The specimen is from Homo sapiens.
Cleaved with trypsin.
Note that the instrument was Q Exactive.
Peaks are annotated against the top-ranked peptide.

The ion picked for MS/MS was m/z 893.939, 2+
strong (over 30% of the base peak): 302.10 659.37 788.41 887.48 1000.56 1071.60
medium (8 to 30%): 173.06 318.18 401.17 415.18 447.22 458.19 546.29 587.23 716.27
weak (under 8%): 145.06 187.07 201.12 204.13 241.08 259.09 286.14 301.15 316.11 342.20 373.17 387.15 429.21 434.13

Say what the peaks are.
145.06,a1
173.06,b1
187.07,int GE
204.13,y2
241.08,int EE-H2O
259.09,int EE
286.14,int EVG
301.15,y3-NH3
302.10,b2
316.11,int GEE
318.18,y3
342.20,int IVE
373.17,a3
387.15,int GEEA
401.17,b3
415.18,int EVGE
429.21,y4-H2O
447.22,y4
458.19,b4
546.29,y5
587.23,b5
659.37,y6
716.27,b6
788.41,y7
887.48,y8
1000.56,y9
1071.60,y10

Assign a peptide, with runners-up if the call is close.
(+43.01)-EEVGEEAIVELVENGK [very likely]

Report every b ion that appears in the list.
b1, b2, b3, b4, b5 and b6.

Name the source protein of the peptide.
Myosin-9 (MYH9, P35579), residues 48 to 63.